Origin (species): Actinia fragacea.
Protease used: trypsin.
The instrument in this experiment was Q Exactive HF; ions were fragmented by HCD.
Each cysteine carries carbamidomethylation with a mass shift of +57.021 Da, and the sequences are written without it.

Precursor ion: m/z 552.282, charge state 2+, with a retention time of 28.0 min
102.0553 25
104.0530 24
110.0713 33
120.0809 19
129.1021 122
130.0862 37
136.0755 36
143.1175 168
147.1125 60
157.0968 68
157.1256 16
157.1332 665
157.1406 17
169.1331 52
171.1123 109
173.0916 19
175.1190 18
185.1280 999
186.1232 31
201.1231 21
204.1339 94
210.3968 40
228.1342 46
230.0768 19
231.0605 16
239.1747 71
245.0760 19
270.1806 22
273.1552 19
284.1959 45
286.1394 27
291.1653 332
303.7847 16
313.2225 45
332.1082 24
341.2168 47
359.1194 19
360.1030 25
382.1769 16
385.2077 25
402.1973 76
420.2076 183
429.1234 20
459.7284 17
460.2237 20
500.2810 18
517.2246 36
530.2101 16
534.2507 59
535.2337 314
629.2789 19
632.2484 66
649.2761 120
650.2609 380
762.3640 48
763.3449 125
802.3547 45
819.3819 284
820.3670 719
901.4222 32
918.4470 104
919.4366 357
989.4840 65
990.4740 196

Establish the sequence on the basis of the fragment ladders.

The precursor at m/z 552.282, charge 2+, has a neutral mass of 1102.549 Da.

Reading from the C-terminal end, the y series starts at water plus a proton (19.018):
y1 147.1125: +128.0947 = K
y2 204.1339: +57.0214 = G
y3 291.1653: +87.0314 = S
y4 420.2076: +129.0423 = E
y5 535.2337: +115.0261 = a gap consistent with D
y6 650.2609: +115.0272 = D
y7 763.3449: +113.0840 = L/I
y8 820.3670: +57.0221 = G
y9 919.4366: +99.0696 = V
y10 990.4740: +71.0374 = A
Whole peptide (MH+) minus the last y ion: 113.08 = L/I

b ions: N-terminus first, starting mass one proton (1.007):
b2 185.1280: +184.1207 = a gap (could be A + L/I, in either order)
b3 284.1959: +99.0679 = V
b4 341.2168: +57.0209 = G

Combined: LAVGLD{115.0261}ESGK. These steps give only the mass of each gap. Each L may be isoleucine.

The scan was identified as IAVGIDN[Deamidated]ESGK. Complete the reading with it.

Gap 115.0261 -> N[Deamidated] (115.027)
Peptide mass: 1102.551 Da (calculated).

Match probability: 0.98
Assigned peaks:
mz,ion
102.0553,immonium E
129.1021,y1-H2O
130.0862,y1-NH3
143.1175,internal AV-CO
147.1125,y1
157.0968,internal VG
157.1332,a2
171.1123,internal AV
185.1280,b2
186.1232,y2-H2O
204.1339,y2
228.1342,internal AVG
231.0605,internal DN[Deamidated]
245.0760,internal N[Deamidated]E
270.1806,internal VGI
273.1552,y3-H2O
284.1959,b3
286.1394,internal GID
291.1653,y3
313.2225,a4
332.1082,internal N[Deamidated]ES
341.2168,b4
360.1030,internal DN[Deamidated]E
382.1769,y7^2
385.2077,internal VGID
402.1973,y4-H2O
420.2076,y4
460.2237,y9^2
517.2246,y5-H2O
535.2337,y5
632.2484,y6-H2O
650.2609,y6
763.3449,y7
802.3547,y8-H2O
820.3670,y8
901.4222,y9-H2O
919.4366,y9
990.4740,y10